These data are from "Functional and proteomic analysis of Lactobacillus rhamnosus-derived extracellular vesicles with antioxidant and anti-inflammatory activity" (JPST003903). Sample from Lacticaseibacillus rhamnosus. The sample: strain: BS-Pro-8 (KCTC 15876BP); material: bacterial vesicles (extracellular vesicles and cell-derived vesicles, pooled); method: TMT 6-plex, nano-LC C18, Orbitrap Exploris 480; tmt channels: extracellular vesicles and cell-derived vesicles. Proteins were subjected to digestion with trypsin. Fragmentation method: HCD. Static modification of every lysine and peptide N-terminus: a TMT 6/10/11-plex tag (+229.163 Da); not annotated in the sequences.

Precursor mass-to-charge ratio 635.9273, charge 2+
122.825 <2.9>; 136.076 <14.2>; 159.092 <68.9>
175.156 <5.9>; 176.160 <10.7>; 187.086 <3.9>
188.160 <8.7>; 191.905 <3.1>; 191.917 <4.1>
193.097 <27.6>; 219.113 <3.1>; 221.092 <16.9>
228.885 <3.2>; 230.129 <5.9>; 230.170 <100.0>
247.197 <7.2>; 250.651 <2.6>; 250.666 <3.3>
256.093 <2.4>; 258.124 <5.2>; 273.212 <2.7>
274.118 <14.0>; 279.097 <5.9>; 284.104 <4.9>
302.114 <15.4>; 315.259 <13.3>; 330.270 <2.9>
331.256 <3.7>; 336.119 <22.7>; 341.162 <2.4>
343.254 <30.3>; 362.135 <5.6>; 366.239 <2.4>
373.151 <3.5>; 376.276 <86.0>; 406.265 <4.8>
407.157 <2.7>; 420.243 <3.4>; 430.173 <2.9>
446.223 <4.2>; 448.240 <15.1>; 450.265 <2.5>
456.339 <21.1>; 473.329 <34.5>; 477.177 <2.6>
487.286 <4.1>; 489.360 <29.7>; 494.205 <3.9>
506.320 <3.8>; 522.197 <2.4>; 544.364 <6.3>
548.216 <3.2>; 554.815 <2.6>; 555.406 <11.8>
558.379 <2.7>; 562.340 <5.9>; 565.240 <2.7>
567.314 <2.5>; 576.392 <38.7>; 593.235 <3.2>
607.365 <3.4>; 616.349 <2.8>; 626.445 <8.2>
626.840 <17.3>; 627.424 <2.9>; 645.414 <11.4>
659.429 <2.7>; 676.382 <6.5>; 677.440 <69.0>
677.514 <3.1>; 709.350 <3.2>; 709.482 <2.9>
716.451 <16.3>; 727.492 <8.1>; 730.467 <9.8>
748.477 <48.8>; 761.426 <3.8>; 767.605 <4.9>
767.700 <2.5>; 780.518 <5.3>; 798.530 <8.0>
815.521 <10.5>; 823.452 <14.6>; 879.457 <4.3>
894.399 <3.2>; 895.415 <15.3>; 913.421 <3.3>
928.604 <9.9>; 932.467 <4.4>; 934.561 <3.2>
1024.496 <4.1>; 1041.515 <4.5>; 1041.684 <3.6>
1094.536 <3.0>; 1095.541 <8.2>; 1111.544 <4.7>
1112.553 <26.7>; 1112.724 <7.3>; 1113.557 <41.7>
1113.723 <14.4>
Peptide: ILVATAPK
P(correct): 0.99
Could also be: none
PTMs: only the fixed ones
Chemical formula: C54[13C]8H109N11[15N]2O14
Monoisotopic mass: 1269.8426 Da
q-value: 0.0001
Order not fixed by the main ion series: none
Peak annotations: 230.170 = tag ion | 376.276 = y1 | 473.329 = y2 | 343.254 = b1 | 456.339 = b2 | 716.451 = y5 | 315.259 = a1 | 555.406 = b3 | 645.414 = y4 | 815.521 = y6 | 928.604 = y7 | 626.445 = b4 | 727.492 = b5 | 798.530 = b6 | 544.364 = y3 | 780.518 = b6-H2O | 709.482 = b5-H2O